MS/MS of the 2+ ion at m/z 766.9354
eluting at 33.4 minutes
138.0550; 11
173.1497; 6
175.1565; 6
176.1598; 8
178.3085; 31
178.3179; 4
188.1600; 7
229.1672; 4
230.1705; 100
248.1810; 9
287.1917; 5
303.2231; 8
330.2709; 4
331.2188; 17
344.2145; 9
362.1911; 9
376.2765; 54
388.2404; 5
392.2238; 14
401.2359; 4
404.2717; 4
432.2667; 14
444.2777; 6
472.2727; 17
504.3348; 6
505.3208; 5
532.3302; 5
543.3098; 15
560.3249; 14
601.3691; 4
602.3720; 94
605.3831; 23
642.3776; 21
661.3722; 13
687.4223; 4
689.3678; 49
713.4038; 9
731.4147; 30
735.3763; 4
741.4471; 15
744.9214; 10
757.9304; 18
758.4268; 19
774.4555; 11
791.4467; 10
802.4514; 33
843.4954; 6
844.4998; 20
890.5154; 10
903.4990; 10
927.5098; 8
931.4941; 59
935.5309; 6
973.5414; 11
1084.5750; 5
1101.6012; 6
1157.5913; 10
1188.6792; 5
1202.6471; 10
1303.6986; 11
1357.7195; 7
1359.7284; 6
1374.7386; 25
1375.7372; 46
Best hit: [TMT6plex]-TTQEIEPEK[TMT6plex]
Confidence: 99%
Other contenders: none in contention
Modifications: a TMT 6/10/11-plex tag on the N-terminus and a TMT 6/10/11-plex tag on K9
Theoretical neutral mass: 1531.8499 Da
Precursor mass error: +4.1 ppm
Explained intensity: 61%
Bond coverage: 8 of 8
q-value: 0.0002
Observed mass: 1531.856 Da
Residues whose order the peaks leave open: none
Fragment annotation: cleaved tag = 230.1705, y3+ = 602.3720, b6+ = 931.4941, y1+ = 376.2765, b4+ = 689.3678, b5+ = 802.4514, y4+ = 731.4147, y5+ = 844.4998, prec-NH3++ = 758.4268, prec-H2O++ = 757.9304, b1+ = 331.2188, b3+ = 560.3249, b2+ = 432.2667, a4+ = 661.3722, y6+ = 973.5414, a5+ = 774.4555, a6+ = 903.4990, y8+ = 1202.6471, b8+ = 1157.5913, y4-H2O+ = 713.4038, a1+ = 303.2231, y7+ = 1101.6012, y7-NH3+ = 1084.5750, y2+ = 505.3208, a3+ = 532.3302, a2+ = 404.2717

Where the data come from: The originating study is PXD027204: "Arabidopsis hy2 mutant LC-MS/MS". Material from Arabidopsis thaliana was analysed. The sample: strain: Col-4; material: seedlings; genotype: wild type; medium: half-strength Murashige and Skoog, 1% sucrose, agar; fraction: 5. Proteolysis was carried out with trypsin. The fragmentation method was HCD, and the measurements were made on Orbitrap Fusion Lumos.